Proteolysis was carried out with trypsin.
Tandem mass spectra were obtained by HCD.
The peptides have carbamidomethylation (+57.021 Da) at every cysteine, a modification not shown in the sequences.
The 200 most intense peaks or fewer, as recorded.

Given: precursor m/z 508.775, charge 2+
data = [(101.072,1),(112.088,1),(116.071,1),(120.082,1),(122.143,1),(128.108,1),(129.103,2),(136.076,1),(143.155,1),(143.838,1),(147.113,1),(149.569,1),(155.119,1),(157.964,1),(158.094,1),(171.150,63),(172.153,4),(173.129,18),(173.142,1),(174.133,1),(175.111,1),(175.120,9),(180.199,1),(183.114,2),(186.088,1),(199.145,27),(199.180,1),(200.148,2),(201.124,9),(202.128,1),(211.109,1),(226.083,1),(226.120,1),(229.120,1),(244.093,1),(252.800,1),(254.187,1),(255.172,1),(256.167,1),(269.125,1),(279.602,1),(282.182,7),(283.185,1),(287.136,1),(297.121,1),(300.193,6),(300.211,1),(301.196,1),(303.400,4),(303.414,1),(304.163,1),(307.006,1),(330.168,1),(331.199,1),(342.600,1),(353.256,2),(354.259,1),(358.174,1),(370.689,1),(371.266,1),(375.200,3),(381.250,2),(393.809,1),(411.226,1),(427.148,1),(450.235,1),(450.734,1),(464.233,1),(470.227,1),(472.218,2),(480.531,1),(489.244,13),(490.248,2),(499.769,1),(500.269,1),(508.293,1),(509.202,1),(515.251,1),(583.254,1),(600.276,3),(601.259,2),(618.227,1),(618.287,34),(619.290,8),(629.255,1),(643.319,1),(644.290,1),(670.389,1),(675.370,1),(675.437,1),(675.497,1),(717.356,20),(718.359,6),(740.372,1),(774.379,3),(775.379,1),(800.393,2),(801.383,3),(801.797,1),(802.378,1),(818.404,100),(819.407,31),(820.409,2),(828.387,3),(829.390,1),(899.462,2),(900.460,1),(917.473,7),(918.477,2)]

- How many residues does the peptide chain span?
  9 residues in total.

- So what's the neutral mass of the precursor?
  1015.535 Da; that is (m/z − 1.00728) times 2.

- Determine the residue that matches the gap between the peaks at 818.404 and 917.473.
  They sit 99.069 apart, and that matches valine (V) (residue mass 99.068).

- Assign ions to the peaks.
  175.120	y1
304.163	y2
375.200	y3
489.244	y4
618.287	y5
717.356	y6
818.404	y7
917.473	y8
199.145	b2
300.193	b3
158.094	y1-NH3
287.136	y2-NH3
358.174	y3-NH3
472.218	y4-NH3
600.276	y5-H2O
601.259	y5-NH3
800.393	y7-H2O
801.383	y7-NH3
899.462	y8-H2O
450.235	y8-H2O++
282.182	b3-H2O
381.250	b4-H2O
171.150	a2
499.769	parent-H2O++
173.129	internal VT-CO
183.114	internal VT-H2O
186.088	internal NA
201.124	internal VT
211.109	internal VE-H2O
226.083	internal EN-H2O
229.120	internal VE
244.093	internal EN
330.168	internal TVE
112.088	immonium R-NH3
172.153	a2 13C
174.133	internal VT-CO 13C
200.148	b2 13C
202.128	internal VT 13C
283.185	b3-H2O 13C
301.196	b3 13C
450.734	y8-H2O++ 13C
490.248	y4 13C
500.269	parent-H2O++ 13C
619.290	y5 13C
718.359	y6 13C
819.407	y7 13C
820.409	y7 13C2
900.460	y8-H2O 13C
918.477	y8 13C

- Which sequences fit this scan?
  #1 VVTVENAER, firm, 99%

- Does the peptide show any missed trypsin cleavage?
  The peptide contains none.